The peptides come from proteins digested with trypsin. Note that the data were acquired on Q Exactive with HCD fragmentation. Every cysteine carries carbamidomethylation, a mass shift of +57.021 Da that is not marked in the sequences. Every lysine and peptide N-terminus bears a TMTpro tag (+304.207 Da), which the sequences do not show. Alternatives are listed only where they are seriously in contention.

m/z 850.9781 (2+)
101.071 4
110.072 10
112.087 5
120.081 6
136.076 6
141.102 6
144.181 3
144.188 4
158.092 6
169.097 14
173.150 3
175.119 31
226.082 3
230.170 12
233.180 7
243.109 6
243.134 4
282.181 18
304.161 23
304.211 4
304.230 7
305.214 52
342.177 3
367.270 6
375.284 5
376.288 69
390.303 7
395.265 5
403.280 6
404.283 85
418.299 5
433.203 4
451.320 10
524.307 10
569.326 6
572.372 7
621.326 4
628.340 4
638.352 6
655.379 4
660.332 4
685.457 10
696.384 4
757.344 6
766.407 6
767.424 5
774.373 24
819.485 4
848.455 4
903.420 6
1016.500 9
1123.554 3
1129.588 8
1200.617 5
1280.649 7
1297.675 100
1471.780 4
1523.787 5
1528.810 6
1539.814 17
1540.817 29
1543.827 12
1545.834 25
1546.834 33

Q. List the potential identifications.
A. VPALLENQVEER
How sure: high, 99%

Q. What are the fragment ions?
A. 175.119 is y1, 304.161 is y2, 433.203 is y3, 660.332 is y5, 774.373 is y6, 903.420 is y7, 1016.500 is y8, 1129.588 is y9, 1200.617 is y10, 1297.675 is y11, 404.283 is b1, 572.372 is b3, 685.457 is b4, 158.092 is y1-NH3, 757.344 is y6-NH3, 1280.649 is y11-NH3, 376.288 is a1, 141.102 is int PA-CO, 169.097 is int PA, 243.109 is int NQ, 243.134 is int LE, 282.181 is int PAL, 342.177 is int NQV, 395.265 is int PALL, 524.307 is int PALLE, 638.352 is int PALLEN, 101.071 is immonium Q, 112.087 is immonium R-NH3, 305.214 is whole tag

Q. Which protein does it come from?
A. Serine/threonine-protein kinase RIO1 (RIOK1, Q9BRS2), residues 482 to 493.

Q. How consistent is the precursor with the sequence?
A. The error is -0.8 ppm relative to the theoretical m/z of 850.9787.

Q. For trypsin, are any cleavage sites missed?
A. None present.

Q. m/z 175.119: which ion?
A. Peak at m/z 175.119, assigned y1: the last residue (R), charge 1+.